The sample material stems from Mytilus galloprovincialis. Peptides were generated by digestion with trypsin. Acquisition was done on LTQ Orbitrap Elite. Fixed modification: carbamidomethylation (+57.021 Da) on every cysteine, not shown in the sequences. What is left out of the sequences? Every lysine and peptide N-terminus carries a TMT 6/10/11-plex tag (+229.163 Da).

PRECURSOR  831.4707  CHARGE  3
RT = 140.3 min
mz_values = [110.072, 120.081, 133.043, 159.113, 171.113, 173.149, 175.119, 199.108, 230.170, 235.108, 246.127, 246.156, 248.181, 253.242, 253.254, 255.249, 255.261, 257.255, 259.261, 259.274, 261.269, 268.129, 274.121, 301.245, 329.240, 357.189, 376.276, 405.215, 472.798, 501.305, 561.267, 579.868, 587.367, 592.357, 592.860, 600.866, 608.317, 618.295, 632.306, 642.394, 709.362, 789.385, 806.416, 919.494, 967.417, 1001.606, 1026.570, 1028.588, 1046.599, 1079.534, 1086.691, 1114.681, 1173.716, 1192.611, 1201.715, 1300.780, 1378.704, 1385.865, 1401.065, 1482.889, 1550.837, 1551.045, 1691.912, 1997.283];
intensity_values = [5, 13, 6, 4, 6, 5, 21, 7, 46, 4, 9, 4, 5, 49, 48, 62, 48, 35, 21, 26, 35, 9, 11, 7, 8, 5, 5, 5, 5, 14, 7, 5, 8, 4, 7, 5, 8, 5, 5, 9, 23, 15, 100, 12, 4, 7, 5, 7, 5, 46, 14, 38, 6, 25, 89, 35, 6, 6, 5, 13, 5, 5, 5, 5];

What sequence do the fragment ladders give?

Precursor m/z 831.4707, charge 3+, neutral mass 2491.390 Da.

y-ion ladder, read starting at the C-terminus, from H2O plus a proton (19.018):
y1 175.119: +156.101 = R
y2 246.156: +71.037 = A
y? 608.317: +362.161 = an open gap
y? 709.362: +101.045 = T
y? 806.416: +97.054 = P
y? 919.494: +113.078 = L/I
y? 1079.534: +160.040 = C(+57.02)
y? 1192.611: +113.077 = L/I
y? 1378.704: +186.093 = maybe W, or S + V; order not shown
From the last y ion up to MH+: 1113.69 = an open gap

b ladder (N-terminus first), start = proton (1.007):
b1 329.240: +328.233 = V with the terminal +229.16
b? 1001.606: +672.366 = an open gap
b? 1114.681: +113.075 = L/I
b? 1201.715: +87.034 = S
b? 1300.780: +99.065 = V

Sequence with mass gaps: V[672.366 Da]LSVLCLPT[362.161 Da]AR. L stands for leucine or isoleucine, which have the same mass.

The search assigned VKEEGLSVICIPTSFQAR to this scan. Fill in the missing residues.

- K[TMT6plex]EEG: calculated 672.365, observed 672.366
- SFQ: calculated 362.159, observed 362.161
The whole peptide comes to 2491.387 Da, against 2491.390 measured.

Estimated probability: 99%
Interpreted peaks:
F immonium 120.081
C(cam) immonium 133.043
int(GL) 171.113
y1 175.119
int(PT) 199.108
whole tag 230.170
int(SF) 235.108
int(IC-CO) 246.127
y2 246.156
int(IC) 274.121
a1 301.245
b1 329.240
y3-NH3 357.189
b4^2 472.798
b5^2 501.305
int(PTSFQ) 561.267
b7-H2O^2 592.357
b7-NH3^2 592.860
y5 608.317
int(PTSFQA) 632.306
b8-NH3^2 642.394
y6 709.362
y7-NH3 789.385
y7 806.416
y8 919.494
b5 1001.606
y9 1079.534
a6 1086.691
b6 1114.681
a7 1173.716
y10 1192.611
b7 1201.715
b8 1300.780
y12 1378.704